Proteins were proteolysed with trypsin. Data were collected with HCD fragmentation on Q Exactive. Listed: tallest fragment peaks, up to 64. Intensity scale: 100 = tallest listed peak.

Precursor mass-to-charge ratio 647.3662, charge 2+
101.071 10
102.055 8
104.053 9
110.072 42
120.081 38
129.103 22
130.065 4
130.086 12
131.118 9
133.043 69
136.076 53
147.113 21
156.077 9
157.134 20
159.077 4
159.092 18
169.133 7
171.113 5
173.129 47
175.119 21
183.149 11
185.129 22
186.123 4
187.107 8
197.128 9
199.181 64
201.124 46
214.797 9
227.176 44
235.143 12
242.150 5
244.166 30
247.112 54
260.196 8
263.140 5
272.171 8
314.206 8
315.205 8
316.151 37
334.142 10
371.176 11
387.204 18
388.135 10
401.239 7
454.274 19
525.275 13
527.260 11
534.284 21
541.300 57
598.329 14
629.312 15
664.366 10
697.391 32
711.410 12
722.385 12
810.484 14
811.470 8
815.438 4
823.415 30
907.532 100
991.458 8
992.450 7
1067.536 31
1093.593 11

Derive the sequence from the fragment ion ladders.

For precursor m/z 647.3662 and charge 2+: neutral mass 1292.718 Da.

From a start of water plus a proton (19.018), the y ions read from the C-terminal end:
y1 147.113: +128.095 = K
y2 244.166: +97.053 = P
y3 315.205: +71.039 = A
y5 541.300: +226.095 = maybe E + P; order not shown
y ion 697.391: +156.091 = maybe R, or G + V; order not shown
y ion 810.484: +113.093 = L/I
y ion 907.532: +97.048 = P
The whole peptide (MH+) lies 386.19 above the last y ion, matching an unassigned stretch

With a proton (1.007) as the starting point, the b ladder from the N-terminus reads:
b2 227.176: +226.169 = perhaps L/I + L/I
b3 387.204: +160.028 = C(+57.02)

That gives {226.169}C(cam)PL{156.091}{226.095}APK; these steps do not settle the rest. Any L could be I.

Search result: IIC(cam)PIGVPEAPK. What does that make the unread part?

II weighs 226.168, for the gap of 226.169.
GV weighs 156.090, for the gap of 156.091.
PE weighs 226.095, for the gap of 226.095.
Whole peptide: calculated 1292.716 Da, measured 1292.718.

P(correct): 0.99
Fragment assignments: imm. E at 102.055 | y1-H2O at 129.103 | y1-NH3 at 130.086 | imm. C(cam) at 133.043 | y1 at 147.113 | a2 at 199.181 | b2 at 227.176 | y2 at 244.166 | y3 at 315.205 | int(IC(cam)P) at 371.176 | b3 at 387.204 | y9²⁺ at 454.274 | y10-H2O²⁺ at 525.275 | y10²⁺ at 534.284 | y5 at 541.300 | y7 at 697.391 | y8 at 810.484 | y9 at 907.532